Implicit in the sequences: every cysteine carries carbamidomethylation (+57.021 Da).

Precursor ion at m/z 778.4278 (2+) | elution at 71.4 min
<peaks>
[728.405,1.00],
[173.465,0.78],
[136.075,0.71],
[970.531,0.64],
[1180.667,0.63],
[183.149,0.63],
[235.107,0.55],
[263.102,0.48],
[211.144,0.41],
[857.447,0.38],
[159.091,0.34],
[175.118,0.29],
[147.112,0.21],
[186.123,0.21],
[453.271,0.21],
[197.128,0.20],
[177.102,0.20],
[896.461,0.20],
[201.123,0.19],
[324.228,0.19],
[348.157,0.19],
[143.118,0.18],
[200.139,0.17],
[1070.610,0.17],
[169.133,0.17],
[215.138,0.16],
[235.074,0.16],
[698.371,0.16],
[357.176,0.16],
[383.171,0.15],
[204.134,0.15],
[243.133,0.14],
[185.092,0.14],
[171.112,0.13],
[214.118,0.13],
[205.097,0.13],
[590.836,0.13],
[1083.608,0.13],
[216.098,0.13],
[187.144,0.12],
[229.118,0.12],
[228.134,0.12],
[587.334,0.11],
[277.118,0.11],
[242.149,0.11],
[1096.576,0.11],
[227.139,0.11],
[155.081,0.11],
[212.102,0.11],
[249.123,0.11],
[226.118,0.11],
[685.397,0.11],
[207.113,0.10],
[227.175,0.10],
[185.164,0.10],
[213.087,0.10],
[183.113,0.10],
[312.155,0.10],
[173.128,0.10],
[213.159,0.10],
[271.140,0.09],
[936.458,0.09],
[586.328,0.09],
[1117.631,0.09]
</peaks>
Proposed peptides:
1. DFLPILEPAVQTGR | 99%
Modified residues: none
Chemical formula: C71H114N18O21
Calculated mass: 1554.8406 Da
Matched intensity: 34%
Backbone bonds with an ion: 7 of 13
Neutral mass: 1554.841 Da
Stretches of unproven order: D1-F2, P8-G13
Ions assigned:
<peaks>
[728.405,1.00] (y7),
[173.465,0.78] (unknown),
[136.075,0.71] (unknown),
[970.531,0.64] (y9),
[1180.667,0.63] (y11),
[183.149,0.63] (unknown),
[235.107,0.55] (a2),
[263.102,0.48] (b2),
[211.144,0.41] (unknown),
[857.447,0.38] (y8),
[159.091,0.34] (unknown),
[175.118,0.29] (y1),
[147.112,0.21] (unknown),
[186.123,0.21] (unknown),
[453.271,0.21] (internal PILE),
[197.128,0.20] (unknown),
[177.102,0.20] (unknown),
[896.461,0.20] (unknown),
[201.123,0.19] (unknown),
[324.228,0.19] (internal LPI),
[348.157,0.19] (unknown),
[143.118,0.18] (unknown),
[200.139,0.17] (unknown),
[1070.610,0.17] (unknown),
[169.133,0.17] (unknown),
[215.138,0.16] (unknown),
[235.074,0.16] (unknown),
[698.371,0.16] (unknown),
[357.176,0.16] (unknown),
[383.171,0.15] (unknown),
[204.134,0.15] (unknown),
[243.133,0.14] (unknown),
[185.092,0.14] (unknown),
[171.112,0.13] (unknown),
[214.118,0.13] (unknown),
[205.097,0.13] (unknown),
[590.836,0.13] (y11 2+),
[1083.608,0.13] (y10),
[216.098,0.13] (unknown),
[187.144,0.12] (unknown),
[229.118,0.12] (unknown),
[228.134,0.12] (unknown),
[587.334,0.11] (unknown),
[277.118,0.11] (unknown),
[242.149,0.11] (unknown),
[1096.576,0.11] (unknown),
[227.139,0.11] (unknown),
[155.081,0.11] (unknown),
[212.102,0.11] (unknown),
[249.123,0.11] (unknown),
[226.118,0.11] (unknown),
[685.397,0.11] (unknown),
[207.113,0.10] (unknown),
[227.175,0.10] (unknown),
[185.164,0.10] (unknown),
[213.087,0.10] (unknown),
[183.113,0.10] (unknown),
[312.155,0.10] (unknown),
[173.128,0.10] (unknown),
[213.159,0.10] (unknown),
[271.140,0.09] (unknown),
[936.458,0.09] (unknown),
[586.328,0.09] (b5),
[1117.631,0.09] (unknown)
</peaks>

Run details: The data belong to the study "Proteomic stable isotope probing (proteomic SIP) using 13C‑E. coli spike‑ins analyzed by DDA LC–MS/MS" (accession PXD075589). Recorded for this sample: organism: mouse gut microbiome with Escherichia coli spike-in; material: feces peptides spiked with E. coli peptides; treatment: 13C-labeled E. coli peptide spike-in; dose: 2 atom% 13C. Enzymatic digestion was performed using trypsin. Tandem mass spectra were obtained on Orbitrap Fusion by means of HCD fragmentation.